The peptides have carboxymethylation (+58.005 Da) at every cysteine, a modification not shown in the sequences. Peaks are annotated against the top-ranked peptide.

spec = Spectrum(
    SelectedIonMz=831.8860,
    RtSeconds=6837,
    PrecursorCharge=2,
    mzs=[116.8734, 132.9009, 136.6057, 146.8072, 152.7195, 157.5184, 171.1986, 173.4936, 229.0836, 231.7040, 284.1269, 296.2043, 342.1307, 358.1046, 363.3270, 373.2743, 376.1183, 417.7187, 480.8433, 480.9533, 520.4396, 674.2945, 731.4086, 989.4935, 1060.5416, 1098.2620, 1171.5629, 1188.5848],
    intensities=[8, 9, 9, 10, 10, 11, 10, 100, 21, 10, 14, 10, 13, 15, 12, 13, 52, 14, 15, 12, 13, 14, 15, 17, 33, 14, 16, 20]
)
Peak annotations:
b3 376.1183
y10 1060.5416
b2 229.0836
y11 1188.5848
y9 989.4935
y11-NH3 1171.5629
y7 731.4086
b3-H2O 358.1046
b6 674.2945
Sequence: (fo)-EAM(ox)VQAEEAAAEITR
Estimated confidence: tentative
Measured neutral mass: 1661.757 Da

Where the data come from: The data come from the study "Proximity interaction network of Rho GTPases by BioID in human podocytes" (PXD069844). This sample is of Homo sapiens origin. Doxycycline-induced BirA-Rho GTPase, 50 uM biotin 16 h, RIPA lysis, streptavidin pulldown, gel stacking band, trypsin digestion, nanoLC 3 h gradient, Orbitrap Fusion HCD, Mascot search. Recorded for this sample: material: immortalized podocytes, streptavidin pulldown. The peptides result from digestion with trypsin. Spectrometer: Orbitrap Fusion.